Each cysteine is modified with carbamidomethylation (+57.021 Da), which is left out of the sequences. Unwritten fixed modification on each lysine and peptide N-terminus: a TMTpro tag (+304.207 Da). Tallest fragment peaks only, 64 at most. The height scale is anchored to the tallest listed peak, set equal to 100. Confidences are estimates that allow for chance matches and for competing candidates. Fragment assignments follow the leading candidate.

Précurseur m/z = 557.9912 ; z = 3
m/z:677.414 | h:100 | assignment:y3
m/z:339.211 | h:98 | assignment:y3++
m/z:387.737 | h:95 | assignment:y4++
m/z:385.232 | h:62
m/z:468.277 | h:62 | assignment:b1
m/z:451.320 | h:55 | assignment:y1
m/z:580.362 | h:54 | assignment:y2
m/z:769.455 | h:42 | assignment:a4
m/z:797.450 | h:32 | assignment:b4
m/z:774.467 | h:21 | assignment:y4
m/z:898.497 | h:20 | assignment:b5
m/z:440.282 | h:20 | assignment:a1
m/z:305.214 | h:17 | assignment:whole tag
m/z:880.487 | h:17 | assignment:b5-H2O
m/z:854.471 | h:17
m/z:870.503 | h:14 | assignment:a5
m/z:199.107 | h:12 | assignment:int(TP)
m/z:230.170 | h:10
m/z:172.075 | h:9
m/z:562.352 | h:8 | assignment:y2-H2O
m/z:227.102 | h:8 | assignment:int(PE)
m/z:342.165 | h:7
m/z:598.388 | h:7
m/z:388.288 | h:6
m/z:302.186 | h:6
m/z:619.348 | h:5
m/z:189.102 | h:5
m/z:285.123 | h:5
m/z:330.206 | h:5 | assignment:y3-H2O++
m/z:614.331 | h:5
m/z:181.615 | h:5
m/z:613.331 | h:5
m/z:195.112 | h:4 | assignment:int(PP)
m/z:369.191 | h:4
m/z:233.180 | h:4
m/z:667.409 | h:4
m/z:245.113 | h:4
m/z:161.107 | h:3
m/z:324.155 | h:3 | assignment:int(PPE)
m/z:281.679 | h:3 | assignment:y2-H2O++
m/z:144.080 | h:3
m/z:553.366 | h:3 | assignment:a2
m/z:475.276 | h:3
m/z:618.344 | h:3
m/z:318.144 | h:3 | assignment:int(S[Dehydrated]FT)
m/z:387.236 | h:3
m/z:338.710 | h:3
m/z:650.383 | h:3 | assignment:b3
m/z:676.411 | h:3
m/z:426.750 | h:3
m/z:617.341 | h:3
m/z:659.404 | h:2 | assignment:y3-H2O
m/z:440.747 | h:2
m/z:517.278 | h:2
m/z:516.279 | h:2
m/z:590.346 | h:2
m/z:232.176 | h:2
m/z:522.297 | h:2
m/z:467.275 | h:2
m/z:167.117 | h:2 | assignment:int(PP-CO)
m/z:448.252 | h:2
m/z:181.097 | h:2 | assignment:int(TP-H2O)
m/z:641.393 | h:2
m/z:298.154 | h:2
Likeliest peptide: YLS[Dehydrated]FTPPEK (highly likely, 85%)
Elemental formula: C68[13C]14H124N12[15N]4O20
Precursor mass error: -0.7 ppm
Explained intensity: 77%
Cleavages seen: 7 of 8
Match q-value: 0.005
Protein's organism: Homo sapiens
Measured neutral mass: 1670.952 Da
Order taken from the database: L2-S3

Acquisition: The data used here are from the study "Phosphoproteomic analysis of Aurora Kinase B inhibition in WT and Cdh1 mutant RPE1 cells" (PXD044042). Sample from Homo sapiens. Proteolysis: trypsin. Measured on Orbitrap Eclipse (HCD).